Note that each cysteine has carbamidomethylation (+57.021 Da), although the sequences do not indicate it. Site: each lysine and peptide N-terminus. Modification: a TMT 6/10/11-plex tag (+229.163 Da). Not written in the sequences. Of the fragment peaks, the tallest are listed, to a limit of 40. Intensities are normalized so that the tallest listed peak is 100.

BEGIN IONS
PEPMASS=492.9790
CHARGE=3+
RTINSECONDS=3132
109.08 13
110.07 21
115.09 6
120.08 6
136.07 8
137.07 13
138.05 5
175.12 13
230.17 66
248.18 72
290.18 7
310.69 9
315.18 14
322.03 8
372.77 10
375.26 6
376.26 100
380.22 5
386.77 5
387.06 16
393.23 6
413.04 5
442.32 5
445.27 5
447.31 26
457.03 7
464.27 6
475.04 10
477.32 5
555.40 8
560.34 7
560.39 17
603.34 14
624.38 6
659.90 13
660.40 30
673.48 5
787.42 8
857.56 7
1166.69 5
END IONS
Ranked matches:
  YARPSILAK | 0.99
Cleavages seen: 6 of 8; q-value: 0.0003; Taxon: Mus musculus; Residues whose order the peaks leave open: P4-S5, A8-K9
Peaks accounted for: 136.07 Y immonium; 230.17 intact tag; 310.69 b3++; 393.23 b1; 447.31 y2; 464.27 b2; 560.39 y3; 603.34 b3-NH3; 673.48 y4; 787.42 b5-NH3; 857.56 y6

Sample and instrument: Organism of origin: Mus musculus. Sample conditions: material: CD4+ T cell blasts; extract: streptavidin affinity purification; mixed: p110δ-AviTag vs control pull-down, unstimulated vs TCR-stimulated. Proteolysis: trypsin. Fragment spectra were generated by HCD and measured on Q Exactive Plus.